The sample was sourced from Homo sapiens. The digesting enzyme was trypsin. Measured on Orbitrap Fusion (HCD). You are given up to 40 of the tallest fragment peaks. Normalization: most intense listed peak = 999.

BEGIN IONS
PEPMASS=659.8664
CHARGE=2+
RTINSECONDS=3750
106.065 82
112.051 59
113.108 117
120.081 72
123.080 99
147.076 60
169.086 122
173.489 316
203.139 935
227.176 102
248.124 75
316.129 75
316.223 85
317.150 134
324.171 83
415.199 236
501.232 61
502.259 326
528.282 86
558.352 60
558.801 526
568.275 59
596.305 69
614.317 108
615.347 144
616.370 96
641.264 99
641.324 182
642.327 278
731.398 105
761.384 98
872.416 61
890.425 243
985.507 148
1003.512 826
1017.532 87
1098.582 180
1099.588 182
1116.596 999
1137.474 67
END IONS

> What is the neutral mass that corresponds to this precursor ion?
In daltons, 1317.718, from (m/z − 1.00728) × 2.

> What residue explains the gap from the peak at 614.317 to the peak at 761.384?
The interval measures 147.067 and matches phenylalanine (F), residue mass 147.068.

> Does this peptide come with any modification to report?
None to report.

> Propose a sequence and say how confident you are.
VDQGTLFELILA (confidence 99%)

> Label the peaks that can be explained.
y2+ 203.139, y3+ 316.223, y5+ 558.352, b5+ 501.232, b6+ 614.317, b7+ 761.384, b8+ 890.425, b9+ 1003.512, b10+ 1116.596, b6-H2O+ 596.305, b8-H2O+ 872.416, b9-H2O+ 985.507, b10-H2O+ 1098.582, internal LI 227.176, imm(F) 120.081, b10-H2O+ 13C 1099.588

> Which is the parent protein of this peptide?
S-phase kinase-associated protein 1 (SKP1, P63208), residues 95 to 106.

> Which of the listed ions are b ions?
b5, b6, b7, b8, b9 and b10.

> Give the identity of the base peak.
m/z 1116.596 is b10+: the first 10 residues (VDQGTLFELI), charge 1+.

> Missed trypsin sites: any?
No site was missed.